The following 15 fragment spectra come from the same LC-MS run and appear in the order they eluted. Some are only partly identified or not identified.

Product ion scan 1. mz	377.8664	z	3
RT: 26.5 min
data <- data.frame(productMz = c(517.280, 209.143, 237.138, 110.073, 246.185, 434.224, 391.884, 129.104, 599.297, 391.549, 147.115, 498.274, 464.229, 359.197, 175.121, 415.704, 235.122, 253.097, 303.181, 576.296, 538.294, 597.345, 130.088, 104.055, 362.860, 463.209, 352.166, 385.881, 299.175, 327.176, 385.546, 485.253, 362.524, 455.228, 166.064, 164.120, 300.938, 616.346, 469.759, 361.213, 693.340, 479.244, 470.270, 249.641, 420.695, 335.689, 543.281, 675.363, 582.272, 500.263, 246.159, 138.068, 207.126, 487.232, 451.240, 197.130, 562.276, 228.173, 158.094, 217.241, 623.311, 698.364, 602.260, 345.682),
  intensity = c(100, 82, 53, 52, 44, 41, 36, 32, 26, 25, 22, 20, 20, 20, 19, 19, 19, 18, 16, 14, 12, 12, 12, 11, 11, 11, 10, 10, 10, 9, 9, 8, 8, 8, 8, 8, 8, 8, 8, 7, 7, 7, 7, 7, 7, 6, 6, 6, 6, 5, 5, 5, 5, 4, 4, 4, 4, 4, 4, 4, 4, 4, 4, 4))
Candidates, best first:
  GGRVDNVMQR: 0.90
Identified fragments: 175.121 -> y1+ | 303.181 -> y2+ | 434.224 -> y3+ | 485.253 -> b5+ | 599.297 -> b6+ | 698.364 -> b7+ | 479.244 -> b9++ | 158.094 -> y1-NH3+ | 500.263 -> y8-H2O++ | 582.272 -> b6-NH3+ | 104.055 -> immonium M

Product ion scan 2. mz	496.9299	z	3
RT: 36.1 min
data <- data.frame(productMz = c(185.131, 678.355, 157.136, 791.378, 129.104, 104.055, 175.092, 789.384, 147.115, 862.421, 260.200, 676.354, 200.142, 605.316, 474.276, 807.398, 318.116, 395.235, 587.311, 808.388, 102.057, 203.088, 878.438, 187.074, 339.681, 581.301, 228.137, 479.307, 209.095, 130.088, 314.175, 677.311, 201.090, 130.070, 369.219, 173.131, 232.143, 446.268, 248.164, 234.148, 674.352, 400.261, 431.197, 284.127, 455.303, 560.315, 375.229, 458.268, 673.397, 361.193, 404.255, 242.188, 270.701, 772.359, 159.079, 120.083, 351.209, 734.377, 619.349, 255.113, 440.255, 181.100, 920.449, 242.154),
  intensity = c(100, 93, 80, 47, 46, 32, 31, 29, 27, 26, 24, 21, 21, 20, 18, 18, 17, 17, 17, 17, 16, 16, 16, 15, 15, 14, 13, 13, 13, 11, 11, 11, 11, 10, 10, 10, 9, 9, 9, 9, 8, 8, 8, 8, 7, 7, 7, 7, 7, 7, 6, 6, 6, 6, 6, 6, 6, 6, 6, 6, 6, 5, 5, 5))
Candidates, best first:
  TDKIEIDNNADLK: 0.90
Identified fragments: 147.115 -> y1+ | 260.200 -> y2+ | 375.229 -> y3+ | 446.268 -> y4+ | 560.315 -> y5+ | 674.352 -> y6+ | 789.384 -> y7+ | 458.268 -> b4+ | 587.311 -> b5+ | 129.104 -> y1-H2O+ | 130.088 -> y1-NH3+ | 242.188 -> y2-H2O+ | 772.359 -> y7-NH3+ | 440.255 -> b4-H2O+ | 102.057 -> immonium E
Another precursor seems to contribute: LAEPGEFTK (2+, m/z 496.26): 185.131 -> b2+ | 248.164 -> y2+ | 314.175 -> b3+ | 395.235 -> y3+ | 581.301 -> y5+ | 678.355 -> y6+ | 807.398 -> y7+ | 878.438 -> y8+

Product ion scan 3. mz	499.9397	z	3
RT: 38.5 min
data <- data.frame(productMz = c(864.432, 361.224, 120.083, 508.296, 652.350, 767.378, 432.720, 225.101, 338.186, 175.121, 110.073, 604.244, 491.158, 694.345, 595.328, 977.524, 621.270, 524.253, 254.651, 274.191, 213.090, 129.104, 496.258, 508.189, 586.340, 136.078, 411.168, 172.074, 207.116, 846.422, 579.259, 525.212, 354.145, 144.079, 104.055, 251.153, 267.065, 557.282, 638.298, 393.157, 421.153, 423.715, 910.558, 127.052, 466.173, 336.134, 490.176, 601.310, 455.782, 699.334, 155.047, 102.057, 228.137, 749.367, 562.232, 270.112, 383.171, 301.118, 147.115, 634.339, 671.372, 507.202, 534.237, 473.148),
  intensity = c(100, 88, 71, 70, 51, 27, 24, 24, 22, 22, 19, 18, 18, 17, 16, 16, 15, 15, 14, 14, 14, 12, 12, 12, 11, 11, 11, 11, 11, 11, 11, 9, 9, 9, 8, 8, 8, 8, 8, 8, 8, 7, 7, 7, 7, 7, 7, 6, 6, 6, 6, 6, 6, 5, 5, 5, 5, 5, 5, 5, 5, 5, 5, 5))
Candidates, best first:
  MNNDLPVKPLNSR: 0.85
Identified fragments: 175.121 -> y1+ | 586.340 -> y5+ | 910.558 -> y8+ | 455.782 -> y8++ | 496.258 -> b9-H2O++ | 104.055 -> immonium M

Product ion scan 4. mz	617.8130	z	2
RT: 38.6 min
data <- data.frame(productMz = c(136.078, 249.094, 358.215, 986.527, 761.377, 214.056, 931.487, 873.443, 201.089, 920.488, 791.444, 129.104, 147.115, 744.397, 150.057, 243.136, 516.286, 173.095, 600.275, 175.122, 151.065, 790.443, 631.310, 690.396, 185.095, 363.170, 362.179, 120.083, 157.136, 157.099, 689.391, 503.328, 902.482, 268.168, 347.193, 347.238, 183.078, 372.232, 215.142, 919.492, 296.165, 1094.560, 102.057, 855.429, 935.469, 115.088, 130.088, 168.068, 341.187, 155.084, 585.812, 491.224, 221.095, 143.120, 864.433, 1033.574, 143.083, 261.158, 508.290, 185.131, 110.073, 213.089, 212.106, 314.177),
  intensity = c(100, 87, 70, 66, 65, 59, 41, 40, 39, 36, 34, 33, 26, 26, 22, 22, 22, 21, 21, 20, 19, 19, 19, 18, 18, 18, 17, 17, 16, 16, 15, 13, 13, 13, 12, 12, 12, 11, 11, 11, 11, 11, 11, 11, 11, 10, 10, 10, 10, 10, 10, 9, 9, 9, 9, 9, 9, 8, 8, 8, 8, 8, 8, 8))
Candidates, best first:
  TM[Oxidation]IELDGTPNK: 0.99
Identified fragments: 147.115 -> y1+ | 261.158 -> y2+ | 358.215 -> y3+ | 516.286 -> y5+ | 631.310 -> y6+ | 744.397 -> y7+ | 873.443 -> y8+ | 986.527 -> y9+ | 249.094 -> b2+ | 362.179 -> b3+ | 491.224 -> b4+ | 129.104 -> y1-H2O+ | 130.088 -> y1-NH3+ | 341.187 -> y3-NH3+ | 855.429 -> y8-H2O+ | 185.095 -> b2-CH4SO+ | 585.812 -> parent-CH4SO++ | 102.057 -> immonium E
Another precursor seems to contribute: EAIETADGVTVK (2+, m/z 616.83): 201.089 -> b2+ | 314.177 -> b3+ | 503.328 -> y5+ | 689.391 -> y7+ | 790.443 -> y8+ | 919.492 -> y9+

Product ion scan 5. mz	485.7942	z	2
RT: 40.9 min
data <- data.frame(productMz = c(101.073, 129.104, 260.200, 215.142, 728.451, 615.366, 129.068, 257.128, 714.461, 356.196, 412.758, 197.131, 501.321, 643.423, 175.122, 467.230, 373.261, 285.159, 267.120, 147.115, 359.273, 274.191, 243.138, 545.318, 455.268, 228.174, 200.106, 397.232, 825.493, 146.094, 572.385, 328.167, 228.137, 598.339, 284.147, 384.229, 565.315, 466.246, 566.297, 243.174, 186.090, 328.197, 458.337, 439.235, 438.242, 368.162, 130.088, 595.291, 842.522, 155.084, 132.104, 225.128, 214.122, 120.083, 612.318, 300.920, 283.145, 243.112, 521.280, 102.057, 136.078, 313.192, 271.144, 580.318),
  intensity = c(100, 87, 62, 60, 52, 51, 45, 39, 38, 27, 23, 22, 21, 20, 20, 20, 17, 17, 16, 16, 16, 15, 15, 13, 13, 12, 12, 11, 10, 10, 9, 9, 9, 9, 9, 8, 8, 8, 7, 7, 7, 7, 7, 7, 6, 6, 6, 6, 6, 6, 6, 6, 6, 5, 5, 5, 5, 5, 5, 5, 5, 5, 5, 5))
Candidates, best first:
  GAQAANVVKL: 0.99
Identified fragments: 132.104 -> y1+ | 260.200 -> y2+ | 359.273 -> y3+ | 458.337 -> y4+ | 572.385 -> y5+ | 643.423 -> y6+ | 714.461 -> y7+ | 842.522 -> y8+ | 129.068 -> b2+ | 257.128 -> b3+ | 328.167 -> b4+ | 612.318 -> b7+ | 243.174 -> y2-NH3+ | 825.493 -> y8-NH3+ | 595.291 -> b7-NH3+ | 101.073 -> a2+ | 271.144 -> internal AQA | 285.159 -> internal ANV | 313.192 -> internal NVV | 356.196 -> internal AANV | 384.229 -> internal ANVV

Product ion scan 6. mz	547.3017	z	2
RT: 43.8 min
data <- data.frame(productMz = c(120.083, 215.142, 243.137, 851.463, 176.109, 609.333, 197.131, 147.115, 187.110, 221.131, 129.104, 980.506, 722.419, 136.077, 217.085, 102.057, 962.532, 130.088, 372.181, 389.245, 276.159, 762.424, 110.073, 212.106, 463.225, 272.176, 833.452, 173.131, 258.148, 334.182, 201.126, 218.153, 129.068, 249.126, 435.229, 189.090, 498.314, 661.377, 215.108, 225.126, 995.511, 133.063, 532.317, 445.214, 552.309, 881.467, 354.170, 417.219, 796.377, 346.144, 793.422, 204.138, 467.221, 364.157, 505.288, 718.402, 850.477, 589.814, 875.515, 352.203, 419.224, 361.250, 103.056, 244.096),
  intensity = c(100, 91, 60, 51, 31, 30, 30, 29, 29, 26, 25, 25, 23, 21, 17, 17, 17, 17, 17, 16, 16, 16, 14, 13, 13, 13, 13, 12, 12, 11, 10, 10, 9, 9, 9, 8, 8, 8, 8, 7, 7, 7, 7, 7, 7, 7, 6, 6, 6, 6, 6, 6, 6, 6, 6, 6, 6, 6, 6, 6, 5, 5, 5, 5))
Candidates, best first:
  LEELGYIEK: 0.99
Identified fragments: 147.115 -> y1+ | 276.159 -> y2+ | 389.245 -> y3+ | 552.309 -> y4+ | 609.333 -> y5+ | 722.419 -> y6+ | 851.463 -> y7+ | 980.506 -> y8+ | 243.137 -> b2+ | 372.181 -> b3+ | 129.104 -> y1-H2O+ | 130.088 -> y1-NH3+ | 258.148 -> y2-H2O+ | 833.452 -> y7-H2O+ | 225.126 -> b2-H2O+ | 354.170 -> b3-H2O+ | 215.142 -> a2+ | 334.182 -> internal LGY | 463.225 -> internal ELGY | 102.057 -> immonium E | 136.077 -> immonium Y

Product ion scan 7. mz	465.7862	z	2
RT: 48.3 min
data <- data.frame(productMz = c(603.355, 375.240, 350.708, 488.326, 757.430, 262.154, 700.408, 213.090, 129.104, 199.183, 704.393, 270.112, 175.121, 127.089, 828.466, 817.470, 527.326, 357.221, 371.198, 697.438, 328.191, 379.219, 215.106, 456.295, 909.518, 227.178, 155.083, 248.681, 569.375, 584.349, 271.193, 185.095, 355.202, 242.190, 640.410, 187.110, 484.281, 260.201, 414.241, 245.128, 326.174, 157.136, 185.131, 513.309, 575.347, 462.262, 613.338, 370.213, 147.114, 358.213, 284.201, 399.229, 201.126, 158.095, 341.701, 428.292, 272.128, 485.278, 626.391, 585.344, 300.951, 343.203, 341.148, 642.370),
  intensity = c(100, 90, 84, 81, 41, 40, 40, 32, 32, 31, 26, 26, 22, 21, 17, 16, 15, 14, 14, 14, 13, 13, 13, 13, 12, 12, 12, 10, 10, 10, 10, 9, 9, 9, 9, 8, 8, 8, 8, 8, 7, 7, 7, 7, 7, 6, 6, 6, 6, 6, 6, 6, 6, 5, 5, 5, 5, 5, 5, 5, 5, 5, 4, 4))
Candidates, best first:
  ILEISDLK: 0.90
Identified fragments: 147.114 -> y1+ | 260.201 -> y2+ | 462.262 -> y4+ | 575.347 -> y5+ | 704.393 -> y6+ | 817.470 -> y7+ | 227.178 -> b2+ | 129.104 -> y1-H2O+ | 242.190 -> y2-H2O+ | 357.221 -> y3-H2O+ | 199.183 -> a2+

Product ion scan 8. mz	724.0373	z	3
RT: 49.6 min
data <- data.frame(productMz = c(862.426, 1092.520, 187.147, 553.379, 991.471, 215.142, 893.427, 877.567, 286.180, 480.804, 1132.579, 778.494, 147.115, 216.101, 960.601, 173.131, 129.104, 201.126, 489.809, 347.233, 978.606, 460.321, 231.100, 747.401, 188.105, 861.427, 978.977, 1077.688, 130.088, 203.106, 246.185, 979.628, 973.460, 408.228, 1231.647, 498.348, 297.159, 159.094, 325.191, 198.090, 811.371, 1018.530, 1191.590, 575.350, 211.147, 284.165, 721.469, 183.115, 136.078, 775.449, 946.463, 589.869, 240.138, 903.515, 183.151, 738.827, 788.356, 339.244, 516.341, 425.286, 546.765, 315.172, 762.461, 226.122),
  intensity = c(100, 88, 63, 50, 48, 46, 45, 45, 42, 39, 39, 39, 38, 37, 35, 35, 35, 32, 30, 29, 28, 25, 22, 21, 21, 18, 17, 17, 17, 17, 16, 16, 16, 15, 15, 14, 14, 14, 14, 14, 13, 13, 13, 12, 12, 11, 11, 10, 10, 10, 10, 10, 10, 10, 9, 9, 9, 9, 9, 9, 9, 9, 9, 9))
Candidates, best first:
  TLAVPIVHMM[Oxidation]DTAAEDGNIR: 0.55
  TLAVPIVHM[Oxidation]MDTAAEDGNIR: 0.35
Identified fragments (top candidate): 946.463 -> y9+ | 738.827 -> y13++ | 788.356 -> y14++ | 893.427 -> y16++ | 215.142 -> b2+ | 286.180 -> b3+ | 861.427 -> y16-CH4SO++ | 187.147 -> a2+

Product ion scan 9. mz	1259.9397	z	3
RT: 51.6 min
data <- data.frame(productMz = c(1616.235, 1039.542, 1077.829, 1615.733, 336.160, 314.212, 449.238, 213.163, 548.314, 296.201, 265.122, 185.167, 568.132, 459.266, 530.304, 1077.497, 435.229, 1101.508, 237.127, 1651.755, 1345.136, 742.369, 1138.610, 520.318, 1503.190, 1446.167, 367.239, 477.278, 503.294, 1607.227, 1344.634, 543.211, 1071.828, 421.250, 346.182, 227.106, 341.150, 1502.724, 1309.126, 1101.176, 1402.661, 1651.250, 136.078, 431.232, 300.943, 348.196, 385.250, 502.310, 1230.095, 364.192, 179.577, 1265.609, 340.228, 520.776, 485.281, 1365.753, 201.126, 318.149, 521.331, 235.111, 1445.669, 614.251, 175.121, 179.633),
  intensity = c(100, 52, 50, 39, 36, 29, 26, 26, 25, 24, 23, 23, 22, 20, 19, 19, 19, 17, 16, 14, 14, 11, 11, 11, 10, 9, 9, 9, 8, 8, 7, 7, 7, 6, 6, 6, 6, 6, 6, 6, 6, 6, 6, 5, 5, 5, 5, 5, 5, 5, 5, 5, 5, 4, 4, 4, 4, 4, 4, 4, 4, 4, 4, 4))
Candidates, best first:
  LVTYAPENSDASAFEEYC[Carbamidomethyl]VEHNIVPSIGHSNATR: 0.90
Identified fragments: 175.121 -> y1+ | 742.369 -> y7+ | 1039.542 -> y10+ | 1138.610 -> y11+ | 1365.753 -> y13+ | 1230.095 -> y21++ | 1265.609 -> y22++ | 1309.126 -> y23++ | 1344.634 -> y24++ | 1445.669 -> y26++ | 213.163 -> b2+ | 314.212 -> b3+ | 477.278 -> b4+ | 548.314 -> b5+ | 296.201 -> b3-H2O+ | 459.266 -> b4-H2O+ | 530.304 -> b5-H2O+ | 185.167 -> a2+ | 520.318 -> a5+ | 318.149 -> internal TYA-H2O | 336.160 -> internal TYA | 341.150 -> internal PEN | 346.182 -> internal VTY-H2O | 364.192 -> internal VTY | 435.229 -> internal VTYA | 543.211 -> internal PENSD | 614.251 -> internal PENSDA | 136.078 -> immonium Y | 1345.136 -> y24++ iso1 | 1446.167 -> y26++ iso1

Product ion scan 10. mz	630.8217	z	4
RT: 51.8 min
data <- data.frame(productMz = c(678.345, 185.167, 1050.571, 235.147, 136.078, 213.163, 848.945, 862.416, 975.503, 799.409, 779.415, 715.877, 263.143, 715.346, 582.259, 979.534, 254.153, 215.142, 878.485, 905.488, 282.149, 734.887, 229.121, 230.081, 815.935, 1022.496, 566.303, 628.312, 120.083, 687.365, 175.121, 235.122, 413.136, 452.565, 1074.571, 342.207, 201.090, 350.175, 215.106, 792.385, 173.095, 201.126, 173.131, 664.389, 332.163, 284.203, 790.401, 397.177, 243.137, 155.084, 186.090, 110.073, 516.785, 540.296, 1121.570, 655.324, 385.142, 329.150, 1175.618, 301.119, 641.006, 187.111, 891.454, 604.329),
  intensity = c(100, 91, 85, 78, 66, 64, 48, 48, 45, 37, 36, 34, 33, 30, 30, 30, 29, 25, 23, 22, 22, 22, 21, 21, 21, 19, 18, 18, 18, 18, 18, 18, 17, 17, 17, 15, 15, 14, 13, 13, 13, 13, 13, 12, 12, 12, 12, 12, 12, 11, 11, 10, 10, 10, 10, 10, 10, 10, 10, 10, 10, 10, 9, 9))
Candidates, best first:
  [Gln->pyro-Glu]-QAVDNAEIVELPHVMVHDEVHR: 0.99
Identified fragments: 175.121 -> y1+ | 540.296 -> y4+ | 655.324 -> y5+ | 792.385 -> y6+ | 891.454 -> y7+ | 1022.496 -> y8+ | 1121.570 -> y9+ | 678.345 -> y11++ | 452.565 -> y11+++ | 734.887 -> y12++ | 799.409 -> y13++ | 848.945 -> y14++ | 566.303 -> y14+++ | 905.488 -> y15++ | 282.149 -> b3+ | 397.177 -> b4+ | 582.259 -> b6+ | 790.401 -> y13-H2O++ | 155.084 -> a2+ | 254.153 -> a3+ | 301.119 -> internal DNA | 329.150 -> internal VDN | 342.207 -> internal EIV | 110.073 -> immonium H

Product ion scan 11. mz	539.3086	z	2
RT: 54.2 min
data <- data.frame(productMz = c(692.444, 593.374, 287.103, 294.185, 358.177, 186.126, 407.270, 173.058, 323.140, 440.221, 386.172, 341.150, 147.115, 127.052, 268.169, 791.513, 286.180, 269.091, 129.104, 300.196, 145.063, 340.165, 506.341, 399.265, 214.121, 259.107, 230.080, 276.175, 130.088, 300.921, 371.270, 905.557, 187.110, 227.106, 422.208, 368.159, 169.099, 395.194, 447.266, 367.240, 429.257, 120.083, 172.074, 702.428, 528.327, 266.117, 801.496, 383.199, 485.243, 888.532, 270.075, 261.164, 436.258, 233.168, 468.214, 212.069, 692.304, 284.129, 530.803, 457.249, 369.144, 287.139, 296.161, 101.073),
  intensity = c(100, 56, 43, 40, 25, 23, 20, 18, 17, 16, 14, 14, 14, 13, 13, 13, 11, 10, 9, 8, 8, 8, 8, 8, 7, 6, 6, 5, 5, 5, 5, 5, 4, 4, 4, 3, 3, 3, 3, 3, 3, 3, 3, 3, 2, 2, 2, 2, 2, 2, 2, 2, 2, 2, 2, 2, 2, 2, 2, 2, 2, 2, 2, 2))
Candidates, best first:
  GDNVVSVIFK: 0.99
Identified fragments: 147.115 -> y1+ | 294.185 -> y2+ | 407.270 -> y3+ | 506.341 -> y4+ | 593.374 -> y5+ | 692.444 -> y6+ | 791.513 -> y7+ | 905.557 -> y8+ | 173.058 -> b2+ | 287.103 -> b3+ | 386.172 -> b4+ | 485.243 -> b5+ | 129.104 -> y1-H2O+ | 130.088 -> y1-NH3+ | 276.175 -> y2-H2O+ | 888.532 -> y8-NH3+ | 269.091 -> b3-H2O+ | 270.075 -> b3-NH3+ | 368.159 -> b4-H2O+ | 369.144 -> b4-NH3+ | 468.214 -> b5-NH3+ | 145.063 -> a2+ | 259.107 -> a3+ | 358.177 -> a4+ | 457.249 -> a5+ | 169.099 -> internal VS-H2O | 186.126 -> internal NV-CO | 187.110 -> internal VS | 214.121 -> internal NV | 230.080 -> internal DN | 233.168 -> internal IF-CO | 261.164 -> internal IF | 268.169 -> internal VVS-H2O | 286.180 -> internal VVS | 300.196 -> internal SVI | 399.265 -> internal VSVI | 447.266 -> internal SVIF | 120.083 -> immonium F

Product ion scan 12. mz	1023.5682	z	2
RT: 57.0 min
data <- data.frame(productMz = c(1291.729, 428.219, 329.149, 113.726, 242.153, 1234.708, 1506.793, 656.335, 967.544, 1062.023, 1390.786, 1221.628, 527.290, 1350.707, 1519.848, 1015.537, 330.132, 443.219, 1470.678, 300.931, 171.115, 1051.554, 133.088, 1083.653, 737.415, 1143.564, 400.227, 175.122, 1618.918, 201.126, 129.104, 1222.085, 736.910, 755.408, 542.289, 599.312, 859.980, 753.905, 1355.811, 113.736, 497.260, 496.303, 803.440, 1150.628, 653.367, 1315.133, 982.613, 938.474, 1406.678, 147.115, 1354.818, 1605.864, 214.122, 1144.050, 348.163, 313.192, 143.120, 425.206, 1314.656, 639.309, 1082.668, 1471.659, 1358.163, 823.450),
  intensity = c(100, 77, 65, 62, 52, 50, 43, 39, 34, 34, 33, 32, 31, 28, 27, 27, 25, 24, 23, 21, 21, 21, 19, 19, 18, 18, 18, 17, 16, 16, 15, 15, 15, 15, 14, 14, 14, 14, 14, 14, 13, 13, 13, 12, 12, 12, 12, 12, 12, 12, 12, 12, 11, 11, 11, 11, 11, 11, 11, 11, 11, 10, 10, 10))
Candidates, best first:
  DVNVVEVGPGIGALTEHLAR: 0.90
Identified fragments: 175.122 -> y1+ | 496.303 -> y4+ | 967.544 -> y9+ | 1234.708 -> y12+ | 1291.729 -> y13+ | 1390.786 -> y14+ | 1519.848 -> y15+ | 1618.918 -> y16+ | 329.149 -> b3+ | 428.219 -> b4+ | 527.290 -> b5+ | 656.335 -> b6+ | 755.408 -> b7+ | 639.309 -> b6-NH3+ | 400.227 -> a4+ | 242.153 -> internal IGA | 313.192 -> internal VNV
Another precursor seems to contribute: EAELVGVEAVIDKDFASQK (2+, m/z 1024.55): 147.115 -> y1+ | 330.132 -> b3+ | 443.219 -> b4+ | 542.289 -> b5+ | 599.312 -> b6+ | 938.474 -> y8+ | 1051.554 -> y9+ | 1150.628 -> y10+ | 1350.707 -> y12+ | 1506.793 -> y14+ | 1605.864 -> y15+

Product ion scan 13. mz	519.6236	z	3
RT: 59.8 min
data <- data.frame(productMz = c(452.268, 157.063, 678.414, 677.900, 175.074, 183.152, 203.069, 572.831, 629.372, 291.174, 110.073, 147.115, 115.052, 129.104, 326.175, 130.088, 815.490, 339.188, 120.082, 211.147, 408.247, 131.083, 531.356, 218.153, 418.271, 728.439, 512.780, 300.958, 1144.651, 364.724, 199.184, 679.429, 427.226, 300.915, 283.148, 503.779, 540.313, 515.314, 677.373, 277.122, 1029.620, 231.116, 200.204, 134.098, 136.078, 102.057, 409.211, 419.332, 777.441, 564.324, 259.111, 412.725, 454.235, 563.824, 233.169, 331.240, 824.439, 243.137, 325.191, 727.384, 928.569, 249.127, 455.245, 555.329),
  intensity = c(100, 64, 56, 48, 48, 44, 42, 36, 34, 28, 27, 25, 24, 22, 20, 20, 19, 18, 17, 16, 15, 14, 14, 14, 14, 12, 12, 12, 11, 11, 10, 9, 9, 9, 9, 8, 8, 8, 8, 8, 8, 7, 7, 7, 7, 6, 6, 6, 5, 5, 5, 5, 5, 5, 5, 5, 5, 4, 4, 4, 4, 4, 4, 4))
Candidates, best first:
  SDPLDTLHFLSLAK: 0.99
Identified fragments: 147.115 -> y1+ | 218.153 -> y2+ | 331.240 -> y3+ | 418.271 -> y4+ | 531.356 -> y5+ | 815.490 -> y7+ | 408.247 -> y7++ | 928.569 -> y8+ | 1029.620 -> y9+ | 515.314 -> y9++ | 1144.651 -> y10+ | 572.831 -> y10++ | 629.372 -> y11++ | 677.900 -> y12++ | 452.268 -> y12+++ | 203.069 -> b2+ | 129.104 -> y1-H2O+ | 130.088 -> y1-NH3+ | 563.824 -> y10-H2O++ | 175.074 -> a2+ | 183.152 -> internal PL-CO | 211.147 -> internal PL | 326.175 -> internal DPL | 427.226 -> internal PLDT | 540.313 -> internal PLDTL | 677.373 -> internal PLDTLH | 110.073 -> immonium H | 120.082 -> immonium F | 564.324 -> y10-H2O++ iso1

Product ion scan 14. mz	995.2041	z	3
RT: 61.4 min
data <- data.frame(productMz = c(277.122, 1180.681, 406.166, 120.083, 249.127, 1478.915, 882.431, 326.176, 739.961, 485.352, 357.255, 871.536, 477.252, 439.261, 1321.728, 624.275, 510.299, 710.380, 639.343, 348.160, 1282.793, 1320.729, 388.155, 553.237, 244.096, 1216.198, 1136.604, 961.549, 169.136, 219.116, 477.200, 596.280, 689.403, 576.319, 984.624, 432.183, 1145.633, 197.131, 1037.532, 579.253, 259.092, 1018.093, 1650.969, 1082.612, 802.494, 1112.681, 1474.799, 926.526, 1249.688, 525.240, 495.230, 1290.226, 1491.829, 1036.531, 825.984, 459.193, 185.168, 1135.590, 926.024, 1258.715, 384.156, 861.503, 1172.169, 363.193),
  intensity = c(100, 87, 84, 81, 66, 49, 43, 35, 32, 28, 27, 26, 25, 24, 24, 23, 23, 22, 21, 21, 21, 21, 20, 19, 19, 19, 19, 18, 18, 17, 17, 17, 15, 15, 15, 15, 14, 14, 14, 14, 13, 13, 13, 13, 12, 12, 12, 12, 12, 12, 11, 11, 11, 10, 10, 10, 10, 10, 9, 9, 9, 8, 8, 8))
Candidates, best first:
  FEEFAPVELAEAGDPVGLQIGTLDKPIK: 0.99
Identified fragments: 357.255 -> y3+ | 485.352 -> y4+ | 871.536 -> y8+ | 984.624 -> y9+ | 1112.681 -> y10+ | 1282.793 -> y12+ | 1478.915 -> y14+ | 739.961 -> y14++ | 1650.969 -> y16+ | 825.984 -> y16++ | 861.503 -> y17++ | 926.024 -> y18++ | 961.549 -> y19++ | 1018.093 -> y20++ | 1082.612 -> y21++ | 1180.681 -> y23++ | 1216.198 -> y24++ | 277.122 -> b2+ | 406.166 -> b3+ | 553.237 -> b4+ | 624.275 -> b5+ | 1172.169 -> y23-NH3++ | 388.155 -> b3-H2O+ | 249.127 -> a2+ | 525.240 -> a4+ | 596.280 -> a5+ | 169.136 -> internal PV-CO | 197.131 -> internal PV | 219.116 -> internal FA | 244.096 -> internal AGD | 326.176 -> internal PVE | 348.160 -> internal EFA | 439.261 -> internal PVEL | 510.299 -> internal PVELA | 639.343 -> internal PVELAE | 120.083 -> immonium F | 926.526 -> y18++ iso1

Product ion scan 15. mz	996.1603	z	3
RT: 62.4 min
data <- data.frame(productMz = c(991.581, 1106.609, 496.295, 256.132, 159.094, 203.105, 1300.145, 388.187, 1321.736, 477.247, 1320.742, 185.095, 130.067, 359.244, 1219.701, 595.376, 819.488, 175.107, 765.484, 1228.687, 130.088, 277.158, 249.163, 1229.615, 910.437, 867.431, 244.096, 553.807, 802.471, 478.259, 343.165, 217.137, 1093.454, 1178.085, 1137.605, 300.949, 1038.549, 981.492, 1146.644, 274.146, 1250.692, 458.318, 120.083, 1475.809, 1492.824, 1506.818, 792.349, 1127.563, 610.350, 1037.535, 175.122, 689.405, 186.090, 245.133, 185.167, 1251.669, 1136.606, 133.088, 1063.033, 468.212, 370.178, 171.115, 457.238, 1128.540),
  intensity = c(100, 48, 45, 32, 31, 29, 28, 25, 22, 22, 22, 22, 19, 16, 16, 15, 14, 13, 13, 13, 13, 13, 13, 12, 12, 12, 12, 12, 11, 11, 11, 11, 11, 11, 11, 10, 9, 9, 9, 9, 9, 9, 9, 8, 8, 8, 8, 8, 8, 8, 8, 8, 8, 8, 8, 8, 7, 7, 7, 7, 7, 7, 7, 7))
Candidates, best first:
  TTANPFTETTDWDWTIDPEGLHVALR: 0.99
Identified fragments: 175.122 -> y1+ | 359.244 -> y3+ | 458.318 -> y4+ | 595.376 -> y5+ | 765.484 -> y7+ | 991.581 -> y9+ | 496.295 -> y9++ | 1106.609 -> y10+ | 553.807 -> y10++ | 1219.701 -> y11+ | 610.350 -> y11++ | 1320.742 -> y12+ | 1506.818 -> y13+ | 1063.033 -> y18++ | 1127.563 -> y19++ | 1178.085 -> y20++ | 1300.145 -> y22++ | 203.105 -> b2+ | 274.146 -> b3+ | 388.187 -> b4+ | 185.095 -> b2-H2O+ | 256.132 -> b3-H2O+ | 370.178 -> b4-H2O+ | 468.212 -> b5-NH3+ | 175.107 -> a2+ | 171.115 -> internal GL | 186.090 -> internal AN | 217.137 -> internal PF-CO | 245.133 -> internal PF | 120.083 -> immonium F | 159.094 -> immonium W | 1321.736 -> y12+ iso1

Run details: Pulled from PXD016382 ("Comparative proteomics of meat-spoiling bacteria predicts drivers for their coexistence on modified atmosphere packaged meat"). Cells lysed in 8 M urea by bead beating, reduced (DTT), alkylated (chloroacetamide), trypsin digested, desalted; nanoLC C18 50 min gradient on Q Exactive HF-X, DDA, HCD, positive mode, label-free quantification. Experimental condition: material: bacterial cells; medium: meat simulation medium; time: exponential growth phase. enzyme=trypsin. Instrument: Q Exactive HF-X (fragmentation by HCD).